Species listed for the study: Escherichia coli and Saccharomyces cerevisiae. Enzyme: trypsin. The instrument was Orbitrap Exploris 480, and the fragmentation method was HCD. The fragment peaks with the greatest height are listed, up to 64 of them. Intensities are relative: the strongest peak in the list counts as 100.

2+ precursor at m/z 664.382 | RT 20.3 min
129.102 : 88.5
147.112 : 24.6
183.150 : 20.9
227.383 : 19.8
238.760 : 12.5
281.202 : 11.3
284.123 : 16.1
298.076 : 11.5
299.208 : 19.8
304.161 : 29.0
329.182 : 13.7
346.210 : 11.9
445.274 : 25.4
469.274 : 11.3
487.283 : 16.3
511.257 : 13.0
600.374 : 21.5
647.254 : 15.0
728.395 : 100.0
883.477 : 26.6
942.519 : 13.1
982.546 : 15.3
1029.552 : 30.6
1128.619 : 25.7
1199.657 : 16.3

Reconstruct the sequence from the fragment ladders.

Charge 2+ and m/z 664.382 put the neutral mass of the precursor at 1326.749 Da.

Beginning at water plus a proton (19.018), read the y ions from the C-terminus:
y1 147.112: +128.094 = K
y3 346.210: +199.098 = a gap that fits A + Q (order open)
y4 445.274: +99.064 = V
y? 728.395: +283.121 = a gap that fits P + W (order open)
y? 942.519: +214.124 = a gap that fits L/I + T (order open)
y? 1029.552: +87.033 = S
y? 1128.619: +99.067 = V
y? 1199.657: +71.038 = A
From the last y ion to the whole peptide (MH+): 128.10 = K

b series, reading in from the N-terminus, initial value a proton (1.007):
b? 299.208: +298.201 = a gap, left open
b? 487.283: +188.075 = a gap that fits G + M, or S + T (order open)
b? 600.374: +113.091 = L/I
b? 883.477: +283.103 = a gap, left open
b? 982.546: +99.069 = V
Interval from the last b ion to the full peptide (MH+ less H2O): 327.20 = a gap, left open

b 487.283 plus y 942.519 differs from the neutral mass plus two protons by 101.04 = T

Combined: KAVSTL{283.103}V{199.098}K. These steps give only the mass of each gap. Mass does not tell L from I, so L stands for either.

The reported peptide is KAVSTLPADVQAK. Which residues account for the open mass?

283.103 Da is PAD, whose residues add up to 283.117.
199.098 Da is QA, whose residues add up to 199.096.
Total: 1326.751 Da calculated, 1326.749 Da from the precursor.

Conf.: 99%
Peak identities: {"129.102": "y1-18", "147.112": "y1", "281.202": "b3-18", "284.123": "int PAD", "299.208": "b3", "329.182": "y3-17", "346.210": "y3", "445.274": "y4", "469.274": "b5-18", "487.283": "b5", "600.374": "b6", "728.395": "y7", "883.477": "b9", "942.519": "y9", "982.546": "b10", "1029.552": "y10", "1128.619": "y11", "1199.657": "y12"}